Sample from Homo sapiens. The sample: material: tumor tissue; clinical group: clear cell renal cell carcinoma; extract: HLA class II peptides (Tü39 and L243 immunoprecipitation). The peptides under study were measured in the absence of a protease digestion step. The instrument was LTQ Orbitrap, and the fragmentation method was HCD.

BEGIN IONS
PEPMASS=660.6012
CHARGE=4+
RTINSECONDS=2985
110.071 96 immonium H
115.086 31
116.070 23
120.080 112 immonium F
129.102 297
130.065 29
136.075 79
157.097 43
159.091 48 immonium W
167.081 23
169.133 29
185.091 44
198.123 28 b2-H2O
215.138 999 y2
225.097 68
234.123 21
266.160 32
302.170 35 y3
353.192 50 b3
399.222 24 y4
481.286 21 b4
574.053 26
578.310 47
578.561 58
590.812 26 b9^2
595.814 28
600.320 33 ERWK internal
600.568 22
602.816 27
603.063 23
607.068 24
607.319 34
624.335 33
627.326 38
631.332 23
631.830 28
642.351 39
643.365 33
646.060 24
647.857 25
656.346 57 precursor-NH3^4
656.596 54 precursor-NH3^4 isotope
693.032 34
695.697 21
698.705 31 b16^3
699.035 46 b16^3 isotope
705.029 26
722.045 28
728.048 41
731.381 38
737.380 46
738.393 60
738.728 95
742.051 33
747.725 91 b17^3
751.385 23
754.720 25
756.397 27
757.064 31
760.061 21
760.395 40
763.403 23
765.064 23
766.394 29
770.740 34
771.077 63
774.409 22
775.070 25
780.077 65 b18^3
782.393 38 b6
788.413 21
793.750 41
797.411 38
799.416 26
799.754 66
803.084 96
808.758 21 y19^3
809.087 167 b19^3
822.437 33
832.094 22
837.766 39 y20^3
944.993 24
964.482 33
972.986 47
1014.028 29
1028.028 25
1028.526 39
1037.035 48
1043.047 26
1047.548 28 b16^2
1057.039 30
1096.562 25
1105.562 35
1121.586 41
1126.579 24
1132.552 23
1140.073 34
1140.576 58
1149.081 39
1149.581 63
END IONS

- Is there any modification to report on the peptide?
  No, none.

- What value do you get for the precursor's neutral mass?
  Result 2638.376 Da; calc: (m/z − 1.00728) × 4.

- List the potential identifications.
    KSHKWDRELISERWKNFPSPV (prob. 99%)

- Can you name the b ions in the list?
  b3, b4, b6, b9, b16, b17, b18 and b19.

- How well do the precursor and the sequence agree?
  The error is -0.4 ppm, given a calculated m/z of 660.6015.